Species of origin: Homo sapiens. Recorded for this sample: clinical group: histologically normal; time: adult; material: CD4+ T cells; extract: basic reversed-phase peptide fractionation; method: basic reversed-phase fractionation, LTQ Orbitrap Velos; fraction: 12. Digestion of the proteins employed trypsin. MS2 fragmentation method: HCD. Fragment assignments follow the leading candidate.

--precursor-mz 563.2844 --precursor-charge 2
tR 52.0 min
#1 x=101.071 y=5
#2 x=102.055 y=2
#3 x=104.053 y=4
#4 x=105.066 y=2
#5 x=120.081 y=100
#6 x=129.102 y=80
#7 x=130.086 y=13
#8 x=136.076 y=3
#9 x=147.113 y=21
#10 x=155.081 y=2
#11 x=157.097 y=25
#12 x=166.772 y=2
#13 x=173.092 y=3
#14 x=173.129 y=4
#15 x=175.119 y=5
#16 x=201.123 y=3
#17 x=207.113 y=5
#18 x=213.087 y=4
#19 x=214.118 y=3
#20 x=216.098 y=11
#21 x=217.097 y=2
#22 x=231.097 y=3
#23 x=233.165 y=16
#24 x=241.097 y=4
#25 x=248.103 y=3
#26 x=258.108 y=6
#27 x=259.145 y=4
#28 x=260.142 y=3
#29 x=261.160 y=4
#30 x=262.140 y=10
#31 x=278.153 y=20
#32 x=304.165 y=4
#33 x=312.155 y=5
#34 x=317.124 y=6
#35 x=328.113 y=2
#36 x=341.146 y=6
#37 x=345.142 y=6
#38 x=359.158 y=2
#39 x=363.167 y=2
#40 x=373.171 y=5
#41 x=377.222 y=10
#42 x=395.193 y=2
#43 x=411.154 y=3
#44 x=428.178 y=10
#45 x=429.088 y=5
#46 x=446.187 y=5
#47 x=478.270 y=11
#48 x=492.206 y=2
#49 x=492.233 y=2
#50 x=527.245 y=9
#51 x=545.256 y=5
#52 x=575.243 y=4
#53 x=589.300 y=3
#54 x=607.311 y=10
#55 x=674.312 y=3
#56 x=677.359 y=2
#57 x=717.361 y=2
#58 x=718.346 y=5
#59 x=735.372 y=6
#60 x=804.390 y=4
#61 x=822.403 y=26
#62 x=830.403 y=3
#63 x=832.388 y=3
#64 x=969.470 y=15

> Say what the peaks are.
147.113: y1 +K | 278.153: y2 +M | 377.222: y3 +V | 478.270: y4 +T | 607.311: y5 +E | 735.372: y6 +Q | 822.403: y7 +S | 969.470: y8 +F | 157.097: b1 +[+43.0058]-L | 304.165: b2 +F | 130.086: y1-NH3 | 260.142: y2-H2O | 589.300: y5-H2O | 717.361: y6-H2O | 718.346: y6-NH3 | 804.390: y7-H2O | 830.403: b7-H2O | 129.102: a1 | 173.129: internal-TV-CO | 201.123: internal-TV | 213.087: internal-ET-H2O | 216.098: internal-SQ | 231.097: internal-ET | 258.108: internal-QE | 341.146: internal-QET-H2O | 345.142: internal-SQE | 359.158: internal-QET | 363.167: internal-FSQ | 446.187: internal-SQET | 492.206: internal-FSQE | 101.071: imm(Q) | 102.055: imm(E) | 104.053: imm(M) | 120.081: imm(F)

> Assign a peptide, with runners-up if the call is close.
[+43.0058]-LFSQETVMK
Chance of being right: 99%
Not ruled out: none found